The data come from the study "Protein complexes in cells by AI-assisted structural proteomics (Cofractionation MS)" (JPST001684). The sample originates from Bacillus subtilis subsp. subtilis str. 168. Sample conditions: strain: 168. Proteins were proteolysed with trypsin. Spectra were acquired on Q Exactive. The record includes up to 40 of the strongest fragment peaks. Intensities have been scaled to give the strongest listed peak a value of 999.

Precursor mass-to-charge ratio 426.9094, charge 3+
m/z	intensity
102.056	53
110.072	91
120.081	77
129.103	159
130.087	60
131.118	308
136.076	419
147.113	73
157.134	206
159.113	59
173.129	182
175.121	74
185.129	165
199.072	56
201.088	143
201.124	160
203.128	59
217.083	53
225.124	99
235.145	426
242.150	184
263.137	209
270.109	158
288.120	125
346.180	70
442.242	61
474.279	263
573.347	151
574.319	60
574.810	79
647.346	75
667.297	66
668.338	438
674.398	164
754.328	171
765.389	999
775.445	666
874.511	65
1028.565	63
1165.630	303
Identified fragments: y1 +K (147.113), y4 +NGR (474.279), y5 +V (573.347), y6 +T (674.398), y7 +T (775.445), y8 +V (874.511), y10 +QY (1165.630), b2 +LQ (242.150), y1-H2O (129.103), y1-NH3 (130.087), y10-H2O²⁺ (574.319), y10-NH3²⁺ (574.810), b2-NH3 (225.124), Y immonium (136.076)
Best hit: LQYVTTVNGRK
Match probability: 0.99
Elemental formula: C56H95N17O17 | Monoisotopic mass: 1277.7092 Da | Intensity explained: 38% | Protein's organism: Bacillus subtilis | Neutral mass: 1277.706 Da | Order not shown by the fragments: N8-R10